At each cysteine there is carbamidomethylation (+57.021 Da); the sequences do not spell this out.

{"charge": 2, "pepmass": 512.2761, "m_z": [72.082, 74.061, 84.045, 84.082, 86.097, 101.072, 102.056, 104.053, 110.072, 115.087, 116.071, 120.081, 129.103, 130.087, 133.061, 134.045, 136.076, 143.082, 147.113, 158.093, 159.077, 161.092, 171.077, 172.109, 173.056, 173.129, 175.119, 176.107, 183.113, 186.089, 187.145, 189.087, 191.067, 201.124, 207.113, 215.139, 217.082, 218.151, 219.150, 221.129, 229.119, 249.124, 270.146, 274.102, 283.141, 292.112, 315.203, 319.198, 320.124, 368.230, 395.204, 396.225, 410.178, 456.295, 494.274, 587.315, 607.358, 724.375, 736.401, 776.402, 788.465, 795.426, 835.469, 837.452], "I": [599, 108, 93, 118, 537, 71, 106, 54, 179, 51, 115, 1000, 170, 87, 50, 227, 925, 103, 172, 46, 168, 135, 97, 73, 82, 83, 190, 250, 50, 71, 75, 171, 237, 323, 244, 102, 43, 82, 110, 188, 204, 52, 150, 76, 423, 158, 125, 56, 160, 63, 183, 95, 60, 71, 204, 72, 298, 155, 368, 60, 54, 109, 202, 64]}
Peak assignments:
175.12	y1
395.20	y3
494.27	y4
607.36	y5
736.40	y6
835.47	y7
189.09	b2
158.09	y1-NH3
171.08	b2-H2O
270.15	b3-H2O
161.09	a2
72.08	imm(V)
74.06	imm(T)
84.05	imm(E-H2O)
86.10	imm(L/I)
102.06	imm(E)
136.08	imm(Y)
Proposed peptide: STVELVGYR, almost certain, 99%
Modified residues: none; Precursor error: -2.0 ppm; Protein match: Tyrosine--tRNA ligase (SMACR_05150, A0A8S8ZM13); Location: 104-112

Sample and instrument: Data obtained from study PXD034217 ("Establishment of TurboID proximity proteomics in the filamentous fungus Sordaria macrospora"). Species sampled: Sordaria macrospora. The study establishes TurboID-based proximity labeling (BioID) in the filamentous fungus Sordaria macrospora, using the STRIPAK complex interactor SCI1 as bait. Four biological replicates of a deletion strain complemented with SCI1-TurboID and four of a control strain expressing free TurboID were biotin-boosted, and biotinylated proteins were affinity-enriched and quantified label-free. Sample details: material: mycelium; medium: Sordaria Westergaard's medium with 50 nM biotin and 40 mg/L arginine; time: 4 days growth; treatment: biotin boost 10 µM, 30 min; extract: biotin affinity purification (Strep-Tactin). Proteins were subjected to digestion with trypsin. MS instrument: Q Exactive HF. Fragment m/z values are singly charged equivalents where a charge could be assigned, and as recorded otherwise.